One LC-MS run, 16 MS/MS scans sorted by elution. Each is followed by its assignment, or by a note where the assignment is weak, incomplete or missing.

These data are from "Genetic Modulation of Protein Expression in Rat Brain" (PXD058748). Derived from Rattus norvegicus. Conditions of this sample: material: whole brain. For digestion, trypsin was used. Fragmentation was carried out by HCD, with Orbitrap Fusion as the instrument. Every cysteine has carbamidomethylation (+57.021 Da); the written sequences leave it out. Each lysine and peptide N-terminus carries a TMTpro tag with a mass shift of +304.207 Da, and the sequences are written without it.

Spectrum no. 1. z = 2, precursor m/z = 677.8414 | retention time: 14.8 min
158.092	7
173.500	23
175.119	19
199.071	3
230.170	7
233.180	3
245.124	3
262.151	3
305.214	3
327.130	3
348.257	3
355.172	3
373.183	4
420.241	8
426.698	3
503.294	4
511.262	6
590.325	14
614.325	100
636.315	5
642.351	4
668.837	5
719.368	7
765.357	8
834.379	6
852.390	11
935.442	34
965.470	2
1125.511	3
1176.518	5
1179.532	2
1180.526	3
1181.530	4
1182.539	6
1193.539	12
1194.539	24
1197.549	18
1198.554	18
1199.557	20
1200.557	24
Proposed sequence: DSEESLQSR (prob. 99%)
Mass error: -1.1 ppm
Fragment ions: [(158.092, "y1-NH3"), (175.119, "y1"), (245.124, "y2-NH3"), (262.151, "y2"), (305.214, "cleaved tag"), (373.183, "y3-NH3"), (420.241, "b1"), (503.294, "y4"), (590.325, "y5"), (636.315, "b3"), (668.837, "p-H2O^2"), (719.368, "y6"), (765.357, "b4"), (834.379, "b5-H2O"), (852.390, "b5"), (935.442, "y8"), (965.470, "b6")]

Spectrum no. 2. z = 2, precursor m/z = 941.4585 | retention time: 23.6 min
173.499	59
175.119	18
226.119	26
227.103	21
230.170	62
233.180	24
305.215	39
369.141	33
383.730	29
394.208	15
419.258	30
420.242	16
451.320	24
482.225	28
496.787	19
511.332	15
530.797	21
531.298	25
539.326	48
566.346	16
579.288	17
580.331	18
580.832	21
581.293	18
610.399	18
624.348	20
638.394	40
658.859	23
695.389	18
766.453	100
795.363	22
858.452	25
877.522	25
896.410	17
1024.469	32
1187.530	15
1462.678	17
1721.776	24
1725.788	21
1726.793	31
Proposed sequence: DGSLEEGTQNVSEGR (prob. 60%); or something unlisted (prob. 40%)
Fragment ions: [(175.119, "y1"), (305.215, "cleaved tag"), (420.242, "b1"), (1187.530, "y11-H2O"), (1462.678, "y14")]

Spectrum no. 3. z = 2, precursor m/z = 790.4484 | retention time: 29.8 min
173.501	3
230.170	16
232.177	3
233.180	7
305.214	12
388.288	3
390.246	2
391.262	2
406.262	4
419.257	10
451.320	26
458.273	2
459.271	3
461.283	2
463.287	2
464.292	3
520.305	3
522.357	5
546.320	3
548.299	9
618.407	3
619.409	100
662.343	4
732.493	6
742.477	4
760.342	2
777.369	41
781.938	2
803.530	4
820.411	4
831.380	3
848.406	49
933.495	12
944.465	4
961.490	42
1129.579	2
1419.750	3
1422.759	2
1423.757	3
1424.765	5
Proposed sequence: NENDAIPAK (prob. 99%)
Mass error: -2.5 ppm
Fragment ions: [(305.214, "cleaved tag"), (391.262, "a1"), (419.257, "b1"), (451.320, "y1"), (520.305, "a2"), (522.357, "y2"), (548.299, "b2"), (619.409, "y3"), (662.343, "b3"), (732.493, "y4"), (760.342, "b4-NH3"), (777.369, "b4"), (781.938, "p-NH3^2"), (803.530, "y5"), (820.411, "a5"), (831.380, "b5-NH3"), (848.406, "b5"), (933.495, "a6"), (944.465, "b6-NH3"), (961.490, "b6"), (1129.579, "b8")]

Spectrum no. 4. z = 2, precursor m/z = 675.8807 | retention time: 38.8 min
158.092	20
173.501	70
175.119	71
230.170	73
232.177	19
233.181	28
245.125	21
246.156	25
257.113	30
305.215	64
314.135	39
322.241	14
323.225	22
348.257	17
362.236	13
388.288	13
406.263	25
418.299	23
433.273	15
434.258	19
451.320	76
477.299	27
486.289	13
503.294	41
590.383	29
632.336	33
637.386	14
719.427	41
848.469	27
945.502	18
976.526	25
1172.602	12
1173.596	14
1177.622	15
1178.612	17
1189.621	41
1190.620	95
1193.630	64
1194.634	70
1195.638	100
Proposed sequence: TALEEQLSR (prob. 99%)
Mass error: -0.5 ppm
Fragment ions: [(158.092, "y1-NH3"), (175.119, "y1"), (245.125, "y2-NH3"), (305.215, "cleaved tag"), (406.263, "b1"), (477.299, "b2"), (503.294, "y4"), (590.383, "b3"), (632.336, "y5"), (719.427, "b4"), (848.469, "b5"), (945.502, "y8"), (976.526, "b6")]

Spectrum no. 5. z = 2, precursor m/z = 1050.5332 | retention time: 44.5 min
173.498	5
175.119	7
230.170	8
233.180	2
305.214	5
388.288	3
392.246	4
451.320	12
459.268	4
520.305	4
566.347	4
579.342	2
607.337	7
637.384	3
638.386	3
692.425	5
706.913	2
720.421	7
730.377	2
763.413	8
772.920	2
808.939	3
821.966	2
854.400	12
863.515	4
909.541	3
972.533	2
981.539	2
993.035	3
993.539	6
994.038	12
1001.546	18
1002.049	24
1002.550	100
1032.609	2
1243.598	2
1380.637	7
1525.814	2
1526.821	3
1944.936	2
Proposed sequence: SQSLPNSLDYAQTSER (prob. 90%)
Mass error: +3.0 ppm
Fragment ions: [(175.119, "y1"), (305.214, "cleaved tag"), (392.246, "b1"), (520.305, "b2"), (579.342, "a3"), (607.337, "b3"), (692.425, "a4"), (720.421, "b4"), (854.400, "y7"), (1380.637, "y12")]

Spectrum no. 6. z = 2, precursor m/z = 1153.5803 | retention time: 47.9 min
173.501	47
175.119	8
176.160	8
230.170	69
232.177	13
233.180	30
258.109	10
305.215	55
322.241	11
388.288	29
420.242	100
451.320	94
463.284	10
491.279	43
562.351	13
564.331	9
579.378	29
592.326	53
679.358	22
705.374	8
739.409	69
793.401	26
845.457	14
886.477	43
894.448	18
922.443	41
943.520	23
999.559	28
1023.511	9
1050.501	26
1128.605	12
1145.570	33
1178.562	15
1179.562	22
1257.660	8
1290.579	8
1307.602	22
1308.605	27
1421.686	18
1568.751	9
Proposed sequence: DATSNEQQELFCQK (prob. 99%)
Mass error: -2.0 ppm
Fragment ions: [(258.109, "EQ internal"), (305.215, "cleaved tag"), (420.242, "b1"), (451.320, "y1"), (463.284, "a2"), (491.279, "b2"), (562.351, "y2-NH3"), (564.331, "a3"), (579.378, "y2"), (592.326, "b3"), (679.358, "b4"), (739.409, "y3"), (793.401, "b5"), (886.477, "y4"), (894.448, "a6"), (922.443, "b6"), (999.559, "y5"), (1050.501, "b7"), (1128.605, "y6"), (1178.562, "b8"), (1179.562, "b8 M+1"), (1290.579, "b9-NH3"), (1307.602, "b9"), (1308.605, "b9 M+1")]

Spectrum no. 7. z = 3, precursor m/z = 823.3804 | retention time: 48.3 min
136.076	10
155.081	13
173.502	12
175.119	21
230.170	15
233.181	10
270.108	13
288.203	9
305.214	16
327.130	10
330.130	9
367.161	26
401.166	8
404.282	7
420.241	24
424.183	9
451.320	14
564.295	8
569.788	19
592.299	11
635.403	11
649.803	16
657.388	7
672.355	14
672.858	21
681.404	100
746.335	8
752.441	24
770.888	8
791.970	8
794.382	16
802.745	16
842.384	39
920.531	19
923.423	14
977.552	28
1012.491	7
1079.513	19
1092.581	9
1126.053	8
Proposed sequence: NGSYDIGM[Oxidation]ACGVESMSLSNR (prob. 60%); or something unlisted (prob. 40%)
Fragment ions: [(136.076, "imm Y"), (175.119, "y1"), (305.214, "cleaved tag"), (794.382, "y7"), (923.423, "y8"), (1079.513, "y10")]

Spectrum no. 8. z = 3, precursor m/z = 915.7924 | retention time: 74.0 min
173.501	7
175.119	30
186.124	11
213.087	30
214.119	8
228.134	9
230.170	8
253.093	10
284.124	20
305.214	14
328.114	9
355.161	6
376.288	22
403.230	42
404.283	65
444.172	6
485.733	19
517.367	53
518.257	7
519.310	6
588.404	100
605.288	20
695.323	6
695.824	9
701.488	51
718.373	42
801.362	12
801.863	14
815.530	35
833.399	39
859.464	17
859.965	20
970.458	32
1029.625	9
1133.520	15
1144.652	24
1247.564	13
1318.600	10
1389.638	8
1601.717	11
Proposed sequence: VIAINVDDPDAANYHDISDVER (prob. 99%)
Mass error: -0.9 ppm
Fragment ions: [(175.119, "y1"), (186.124, "NV-CO internal"), (213.087, "DP internal"), (214.119, "NV internal"), (228.134, "IN internal"), (253.093, "HD internal"), (284.124, "PDA internal"), (305.214, "cleaved tag"), (328.114, "DDP internal"), (355.161, "PDAA internal"), (376.288, "a1"), (403.230, "y3"), (404.283, "b1"), (444.172, "NVDD internal"), (485.733, "y8^2"), (517.367, "b2"), (518.257, "y4"), (588.404, "b3"), (605.288, "y5"), (695.323, "y12^2"), (695.824, "y12^2 M+1"), (701.488, "b4"), (718.373, "y6"), (801.362, "y14^2"), (801.863, "y14^2 M+1"), (815.530, "b5"), (833.399, "y7"), (970.458, "y8"), (1029.625, "b7"), (1133.520, "y9"), (1144.652, "b8"), (1247.564, "y10"), (1318.600, "y11"), (1389.638, "y12"), (1601.717, "y14")]

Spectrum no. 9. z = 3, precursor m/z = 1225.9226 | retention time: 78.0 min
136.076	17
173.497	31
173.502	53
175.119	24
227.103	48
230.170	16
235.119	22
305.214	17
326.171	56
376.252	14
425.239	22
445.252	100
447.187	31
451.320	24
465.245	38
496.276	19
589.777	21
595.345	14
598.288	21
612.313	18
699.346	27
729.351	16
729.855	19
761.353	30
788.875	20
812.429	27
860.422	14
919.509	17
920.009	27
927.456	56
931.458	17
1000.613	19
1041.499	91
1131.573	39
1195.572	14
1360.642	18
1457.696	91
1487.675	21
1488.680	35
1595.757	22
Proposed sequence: CFSIDNPGYEPEVVAVHPGGDTVAVGGSDGNVR (prob. 99%)
Mass error: -3.7 ppm
Fragment ions: [(136.076, "imm Y"), (175.119, "y1"), (227.103, "EP internal"), (235.119, "HP internal"), (305.214, "cleaved tag"), (326.171, "PEV internal"), (425.239, "PEVV internal"), (445.252, "y4"), (447.187, "PGYE internal"), (465.245, "b1"), (496.276, "PEVVA internal"), (595.345, "PEVVAV internal"), (612.313, "b2"), (699.346, "b3"), (729.351, "y16^2"), (729.855, "y16^2 M+1"), (761.353, "y8"), (788.875, "y17-H2O^2"), (812.429, "b4"), (860.422, "y9"), (927.456, "b5"), (931.458, "y10"), (1041.499, "b6"), (1131.573, "y12"), (1195.572, "b8"), (1360.642, "y15"), (1457.696, "y16"), (1487.675, "b10"), (1488.680, "b10 M+1")]

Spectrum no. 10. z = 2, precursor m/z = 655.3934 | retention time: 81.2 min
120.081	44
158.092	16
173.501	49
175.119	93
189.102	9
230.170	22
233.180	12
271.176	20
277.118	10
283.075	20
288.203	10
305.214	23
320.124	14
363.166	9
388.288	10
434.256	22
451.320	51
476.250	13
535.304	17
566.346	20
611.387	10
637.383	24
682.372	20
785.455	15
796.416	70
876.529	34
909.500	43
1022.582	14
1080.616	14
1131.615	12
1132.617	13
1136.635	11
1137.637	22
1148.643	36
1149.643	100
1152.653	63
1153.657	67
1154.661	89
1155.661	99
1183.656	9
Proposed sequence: ETFNLLLR (prob. 99%)
Mass error: -0.3 ppm
Fragment ions: [(120.081, "imm F"), (158.092, "y1-NH3"), (175.119, "y1"), (271.176, "y2-NH3"), (288.203, "y2"), (305.214, "cleaved tag"), (363.166, "TFN internal"), (434.256, "b1"), (476.250, "TFNL internal"), (535.304, "b2"), (611.387, "y5-NH3"), (682.372, "b3"), (796.416, "b4"), (876.529, "y7"), (909.500, "b5"), (1022.582, "b6")]

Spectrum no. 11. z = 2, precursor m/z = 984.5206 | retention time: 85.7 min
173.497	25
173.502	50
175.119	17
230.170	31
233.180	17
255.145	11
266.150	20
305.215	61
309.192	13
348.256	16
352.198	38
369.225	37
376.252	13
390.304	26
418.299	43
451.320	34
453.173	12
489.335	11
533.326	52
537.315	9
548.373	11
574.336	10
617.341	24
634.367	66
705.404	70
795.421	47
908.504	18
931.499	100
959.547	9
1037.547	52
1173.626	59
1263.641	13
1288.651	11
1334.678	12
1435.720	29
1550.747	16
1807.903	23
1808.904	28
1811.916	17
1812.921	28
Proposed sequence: LDFDLEPEAPPAPPR (prob. 99%)
Mass error: -3.0 ppm
Fragment ions: [(175.119, "y1"), (255.145, "y2-NH3"), (266.150, "APP internal"), (305.215, "cleaved tag"), (352.198, "y3-NH3"), (369.225, "y3"), (390.304, "a1"), (418.299, "b1"), (533.326, "b2"), (537.315, "y5"), (617.341, "y6-NH3"), (634.367, "y6"), (705.404, "y7"), (795.421, "b4"), (908.504, "b5"), (931.499, "y9"), (1037.547, "b6"), (1173.626, "y11"), (1263.641, "b8"), (1288.651, "y12"), (1334.678, "b9"), (1435.720, "y13"), (1550.747, "y14")]

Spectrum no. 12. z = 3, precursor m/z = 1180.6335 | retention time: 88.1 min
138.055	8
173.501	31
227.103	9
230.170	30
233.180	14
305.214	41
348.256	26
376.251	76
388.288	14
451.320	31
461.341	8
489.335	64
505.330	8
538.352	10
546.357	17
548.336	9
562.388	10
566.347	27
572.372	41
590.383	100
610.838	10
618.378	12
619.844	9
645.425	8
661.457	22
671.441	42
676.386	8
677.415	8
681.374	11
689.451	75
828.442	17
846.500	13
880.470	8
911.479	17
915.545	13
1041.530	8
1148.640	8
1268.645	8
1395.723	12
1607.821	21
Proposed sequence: LNNLSPASHLASSSPPPGLPSGLPSGLPSGSPSR (prob. 60%); or something unlisted (prob. 40%)
Fragment ions: [(305.214, "cleaved tag"), (610.838, "b9-H2O^2"), (619.844, "b9^2"), (676.386, "b10^2"), (846.500, "b5"), (880.470, "y19^2"), (1041.530, "y11"), (1395.723, "y15")]

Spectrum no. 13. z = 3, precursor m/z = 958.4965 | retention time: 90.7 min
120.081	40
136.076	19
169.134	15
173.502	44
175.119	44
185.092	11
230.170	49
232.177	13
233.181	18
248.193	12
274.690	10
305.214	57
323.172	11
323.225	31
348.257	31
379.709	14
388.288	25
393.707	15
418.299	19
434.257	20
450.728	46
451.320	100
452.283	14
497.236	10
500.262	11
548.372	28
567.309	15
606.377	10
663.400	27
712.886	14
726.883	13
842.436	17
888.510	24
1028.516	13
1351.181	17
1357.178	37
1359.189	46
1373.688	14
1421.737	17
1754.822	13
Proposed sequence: ECPSRPPQPVPNSSSLLGSLFGSR (prob. 60%); or something unlisted (prob. 40%)
Fragment ions: [(120.081, "imm F"), (175.119, "y1"), (305.214, "cleaved tag"), (434.257, "b1"), (726.883, "b10^2"), (1421.737, "y14")]

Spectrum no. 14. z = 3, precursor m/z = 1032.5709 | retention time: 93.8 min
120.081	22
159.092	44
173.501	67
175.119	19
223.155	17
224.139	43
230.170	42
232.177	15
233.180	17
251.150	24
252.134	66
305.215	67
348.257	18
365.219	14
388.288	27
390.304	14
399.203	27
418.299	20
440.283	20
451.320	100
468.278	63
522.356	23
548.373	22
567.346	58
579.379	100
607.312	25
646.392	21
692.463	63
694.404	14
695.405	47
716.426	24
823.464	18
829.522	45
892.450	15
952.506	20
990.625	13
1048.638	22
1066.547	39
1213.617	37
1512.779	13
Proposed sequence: YVQQENFWIGPSSEALIHLGAK (prob. 90%)
Mass error: +5.5 ppm
Fragment ions: [(120.081, "imm F"), (159.092, "imm W"), (223.155, "IH-CO internal"), (251.150, "IH internal"), (305.215, "cleaved tag"), (440.283, "a1"), (451.320, "y1"), (468.278, "b1"), (522.356, "y2"), (567.346, "b2"), (579.379, "y3"), (692.463, "y4"), (695.405, "b3"), (823.464, "b4"), (829.522, "y5"), (952.506, "b5"), (1066.547, "b6"), (1213.617, "b7"), (1512.779, "b9")]

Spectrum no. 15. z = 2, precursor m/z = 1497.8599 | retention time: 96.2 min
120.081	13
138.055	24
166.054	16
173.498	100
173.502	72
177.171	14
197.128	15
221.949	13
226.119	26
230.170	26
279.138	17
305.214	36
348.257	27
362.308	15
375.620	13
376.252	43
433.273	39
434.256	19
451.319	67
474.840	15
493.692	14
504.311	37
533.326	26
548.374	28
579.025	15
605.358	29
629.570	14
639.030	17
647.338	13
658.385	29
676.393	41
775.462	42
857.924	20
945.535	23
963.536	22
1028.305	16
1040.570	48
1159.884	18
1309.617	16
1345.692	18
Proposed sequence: AGATAVSTPLTNVQILLPVGEPVTSVR (prob. 90%)
Mass error: -1.1 ppm
Fragment ions: [(305.214, "cleaved tag"), (348.257, "a1"), (376.252, "b1"), (433.273, "b2"), (504.311, "b3"), (605.358, "b4"), (658.385, "y6"), (676.393, "b5"), (775.462, "b6"), (945.535, "b8-H2O"), (963.536, "b8"), (1040.570, "y10")]

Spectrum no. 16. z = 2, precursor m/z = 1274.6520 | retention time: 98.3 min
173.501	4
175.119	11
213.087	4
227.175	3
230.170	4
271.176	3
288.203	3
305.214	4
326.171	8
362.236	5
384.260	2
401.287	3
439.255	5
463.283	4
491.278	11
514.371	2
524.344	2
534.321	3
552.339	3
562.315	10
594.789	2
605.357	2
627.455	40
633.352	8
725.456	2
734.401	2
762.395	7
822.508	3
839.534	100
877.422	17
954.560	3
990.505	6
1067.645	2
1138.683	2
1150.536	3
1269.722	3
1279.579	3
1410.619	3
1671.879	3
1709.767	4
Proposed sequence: GEAAEDLCEMALDPDLLLLR (prob. 99%)
Mass error: +0.4 ppm
Fragment ions: [(175.119, "y1"), (213.087, "DP internal"), (227.175, "LL internal"), (271.176, "y2-NH3"), (288.203, "y2"), (305.214, "cleaved tag"), (326.171, "LDP internal"), (362.236, "b1"), (384.260, "y3-NH3"), (401.287, "y3"), (439.255, "PDLL internal"), (463.283, "a2"), (491.278, "b2"), (514.371, "y4"), (534.321, "a3"), (552.339, "PDLLL internal"), (562.315, "b3"), (605.357, "a4"), (627.455, "y5"), (633.352, "b4"), (725.456, "y6-NH3"), (734.401, "a5"), (762.395, "b5"), (822.508, "y7-NH3"), (839.534, "y7"), (877.422, "b6"), (954.560, "y8"), (990.505, "b7"), (1067.645, "y9"), (1138.683, "y10"), (1150.536, "b8"), (1269.722, "y11"), (1279.579, "b9"), (1410.619, "b10"), (1671.879, "y14"), (1709.767, "b13")]